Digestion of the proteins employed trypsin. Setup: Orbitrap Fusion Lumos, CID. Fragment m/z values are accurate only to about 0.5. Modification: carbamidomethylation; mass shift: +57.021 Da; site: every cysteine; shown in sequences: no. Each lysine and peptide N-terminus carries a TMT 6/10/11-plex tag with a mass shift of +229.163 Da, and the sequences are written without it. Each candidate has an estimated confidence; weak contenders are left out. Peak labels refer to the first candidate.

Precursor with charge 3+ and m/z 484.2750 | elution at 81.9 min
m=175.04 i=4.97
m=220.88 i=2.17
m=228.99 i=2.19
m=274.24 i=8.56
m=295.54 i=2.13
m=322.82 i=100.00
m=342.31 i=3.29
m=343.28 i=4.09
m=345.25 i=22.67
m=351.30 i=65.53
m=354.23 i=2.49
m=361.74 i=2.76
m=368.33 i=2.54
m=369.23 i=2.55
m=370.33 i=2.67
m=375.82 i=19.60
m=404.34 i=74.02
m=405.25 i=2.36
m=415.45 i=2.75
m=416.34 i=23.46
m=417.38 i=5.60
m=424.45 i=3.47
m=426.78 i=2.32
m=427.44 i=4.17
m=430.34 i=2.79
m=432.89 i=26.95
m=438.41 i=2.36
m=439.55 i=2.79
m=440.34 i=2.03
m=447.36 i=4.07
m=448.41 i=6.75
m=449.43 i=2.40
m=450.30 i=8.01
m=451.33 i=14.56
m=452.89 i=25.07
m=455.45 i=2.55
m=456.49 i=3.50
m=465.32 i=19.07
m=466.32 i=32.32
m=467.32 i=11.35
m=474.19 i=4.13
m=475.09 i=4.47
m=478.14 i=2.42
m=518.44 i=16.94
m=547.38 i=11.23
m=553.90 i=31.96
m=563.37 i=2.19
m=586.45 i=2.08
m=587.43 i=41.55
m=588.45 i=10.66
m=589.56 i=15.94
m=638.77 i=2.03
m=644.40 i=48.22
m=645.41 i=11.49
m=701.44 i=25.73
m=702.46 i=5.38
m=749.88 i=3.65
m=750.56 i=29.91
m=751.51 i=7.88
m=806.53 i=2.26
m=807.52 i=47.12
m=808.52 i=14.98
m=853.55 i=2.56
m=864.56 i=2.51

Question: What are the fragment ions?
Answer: y6++ at 322.82, b5++ at 404.34, y7++ at 351.30, y6+ at 644.40, b5+ at 807.52, b3+ at 587.43, b8++ at 553.90, b4+ at 750.56, y8++ at 432.89, y7+ at 701.44, b6++ at 452.89, y4+ at 416.34, y3+ at 345.25, b4++ at 375.82, b7++ at 518.44, b9++ at 589.56, b5+ iso1 at 808.52, y6+ iso1 at 645.41, y5+ at 547.38, b3+ iso1 at 588.45, y2+ at 274.24, b4+ iso1 at 751.51, y4+ iso1 at 417.38, y7+ iso1 at 702.46, b1+ at 343.28, y8+ at 864.56

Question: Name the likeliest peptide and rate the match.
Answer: IPFYGPMAAVR
Confidence in the match: very high, 99%

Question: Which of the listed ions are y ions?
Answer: y2, y3, y4, y5, y6, y7 and y8.